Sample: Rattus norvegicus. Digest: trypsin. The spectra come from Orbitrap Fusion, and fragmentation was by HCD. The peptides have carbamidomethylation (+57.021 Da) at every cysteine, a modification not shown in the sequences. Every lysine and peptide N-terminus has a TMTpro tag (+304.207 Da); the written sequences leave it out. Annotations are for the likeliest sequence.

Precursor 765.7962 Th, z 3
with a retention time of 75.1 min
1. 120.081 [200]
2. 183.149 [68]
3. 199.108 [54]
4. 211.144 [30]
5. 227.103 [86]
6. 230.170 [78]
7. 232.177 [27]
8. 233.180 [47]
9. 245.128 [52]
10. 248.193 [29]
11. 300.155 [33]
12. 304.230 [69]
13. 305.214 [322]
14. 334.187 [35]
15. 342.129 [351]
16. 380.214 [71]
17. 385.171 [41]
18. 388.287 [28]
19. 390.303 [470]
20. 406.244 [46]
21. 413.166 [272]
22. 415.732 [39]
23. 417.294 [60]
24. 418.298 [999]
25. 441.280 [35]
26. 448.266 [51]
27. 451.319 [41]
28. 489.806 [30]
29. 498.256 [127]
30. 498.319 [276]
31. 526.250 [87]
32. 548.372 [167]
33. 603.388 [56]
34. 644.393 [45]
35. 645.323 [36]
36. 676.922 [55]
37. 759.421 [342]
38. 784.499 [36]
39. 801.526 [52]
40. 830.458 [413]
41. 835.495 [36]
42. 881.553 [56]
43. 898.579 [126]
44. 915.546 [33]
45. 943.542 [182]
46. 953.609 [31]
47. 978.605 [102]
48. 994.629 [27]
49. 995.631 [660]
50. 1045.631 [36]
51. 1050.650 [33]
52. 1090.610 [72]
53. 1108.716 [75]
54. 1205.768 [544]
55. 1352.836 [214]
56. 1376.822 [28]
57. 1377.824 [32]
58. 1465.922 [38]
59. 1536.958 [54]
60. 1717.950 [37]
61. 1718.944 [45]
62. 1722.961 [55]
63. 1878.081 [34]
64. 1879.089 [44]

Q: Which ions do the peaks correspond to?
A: y1 (451.319), y2 (548.372), y4 (801.526), y5 (898.579), y6 (995.631), y6++ (498.319), y7 (1108.716), y8 (1205.768), y8++ (603.388), y9 (1352.836), y9++ (676.922), y10 (1465.922), y11 (1536.958), y14 (1878.081), b1 (418.298), b3 (644.393), b4 (759.421), b5 (830.458), b6 (943.542), b7 (1090.610), y4-NH3 (784.499), y5-NH3 (881.553), y5-NH3++ (441.280), y6-NH3 (978.605), y6-NH3++ (489.806), a1 (390.303), a6 (915.546), int(PL-CO) (183.149), int(PE-CO) (199.108), int(PL) (211.144), int(PE) (227.103), int(FP) (245.128), int(DAI) (300.155), int(PED) (342.129), int(PEDA) (413.166), int(PPPR) (448.266), int(PEDAI) (526.250), F immonium (120.081), cleaved tag (305.214), y14 isotope (1879.089)

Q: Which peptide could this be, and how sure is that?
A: LPEDAIFPLPPPRPK (almost certain, 99%)

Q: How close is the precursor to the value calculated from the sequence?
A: Theoretical m/z = 765.7955, thus error = +0.9 ppm.

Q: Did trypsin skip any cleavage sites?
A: No, none.